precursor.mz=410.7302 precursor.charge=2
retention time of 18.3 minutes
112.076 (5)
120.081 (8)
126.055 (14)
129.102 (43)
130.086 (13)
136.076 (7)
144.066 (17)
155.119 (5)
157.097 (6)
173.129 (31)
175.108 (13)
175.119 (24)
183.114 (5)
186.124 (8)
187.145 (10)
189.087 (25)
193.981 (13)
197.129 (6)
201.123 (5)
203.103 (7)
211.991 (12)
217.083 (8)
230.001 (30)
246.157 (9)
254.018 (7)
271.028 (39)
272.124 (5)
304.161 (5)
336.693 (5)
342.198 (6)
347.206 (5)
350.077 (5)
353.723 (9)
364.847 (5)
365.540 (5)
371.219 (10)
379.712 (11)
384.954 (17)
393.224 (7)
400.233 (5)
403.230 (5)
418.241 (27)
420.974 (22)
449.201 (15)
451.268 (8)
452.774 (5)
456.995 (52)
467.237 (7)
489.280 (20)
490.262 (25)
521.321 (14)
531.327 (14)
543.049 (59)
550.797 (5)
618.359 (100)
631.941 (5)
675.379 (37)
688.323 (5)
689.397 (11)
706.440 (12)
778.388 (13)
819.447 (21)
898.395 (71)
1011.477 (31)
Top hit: TTSIATAR - 99%
Molecular formula: C33H61N11O13 | Precursor error: +1.0 ppm | Bond coverage: 6 of 7 | Protein: Zinc finger MYM-type protein 3 (ZMYM3, Q14202) | Residues: 162-169 | Taxon: Homo sapiens | Residues whose order the peaks leave open: none
Marked peaks:
a2 175.108
y1 175.119
b2 203.103
y2 246.157
b3-H2O 272.124
y3 347.206
y4-H2O 400.233
y4 418.241
y5 531.327
y6 618.359

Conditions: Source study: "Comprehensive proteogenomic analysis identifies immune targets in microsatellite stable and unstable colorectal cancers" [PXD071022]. The sample was prepared from Homo sapiens. Recorded for this sample: material: primary tumor tissue (colon); clinical group: colorectal adenocarcinoma; extract: HLA class I peptides (W6/32 immunoprecipitation). No protease step here; the peptides were measured undigested. The mass spectrometer was Orbitrap Ascend.